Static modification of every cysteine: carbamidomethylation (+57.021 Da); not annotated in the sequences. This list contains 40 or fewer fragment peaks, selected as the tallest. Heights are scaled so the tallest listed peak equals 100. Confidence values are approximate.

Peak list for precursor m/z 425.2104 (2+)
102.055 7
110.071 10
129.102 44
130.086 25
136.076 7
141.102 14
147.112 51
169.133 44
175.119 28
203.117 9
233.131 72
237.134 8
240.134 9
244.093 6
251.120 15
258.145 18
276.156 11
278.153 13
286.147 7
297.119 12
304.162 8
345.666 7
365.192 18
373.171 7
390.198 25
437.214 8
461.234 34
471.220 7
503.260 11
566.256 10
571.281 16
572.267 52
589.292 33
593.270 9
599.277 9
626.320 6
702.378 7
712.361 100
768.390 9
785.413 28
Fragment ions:
- 147.112: y1+ +K
- 276.156: y2+ +E
- 390.198: y3+ +N
- 461.234: y4+ +A
- 589.292: y5+ +Q
- 702.378: y6+ +I
- 129.102: y1-H2O+
- 130.086: y1-NH3+
- 258.145: y2-H2O+
- 373.171: y3-NH3+
- 571.281: y5-H2O+
- 572.267: y5-NH3+
- 286.147: y5-H2O++
- 233.131: a2+
- 244.093: internal-NE
- 102.055: immonium E
Candidate: M(+15.99)IQANEK
Match probability: 99%
PTMs: oxidation on M1
Chemical formula: C34H60N10O13S
Monoisotopic mass: 848.4062 Da
Intensity explained: 51%
Cleavages seen: 6 of 6
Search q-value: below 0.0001
Observed mass: 848.406 Da

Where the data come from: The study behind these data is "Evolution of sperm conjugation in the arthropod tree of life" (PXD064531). Recorded for this sample: organism: Cuerna striata; material: spermatostyles (pooled from several males); extract: SDS-PAGE gel slice, in-gel tryptic digest; fraction: gel slice 2. Proteins were subjected to digestion with trypsin. For these measurements the instrument was Orbitrap Fusion Lumos.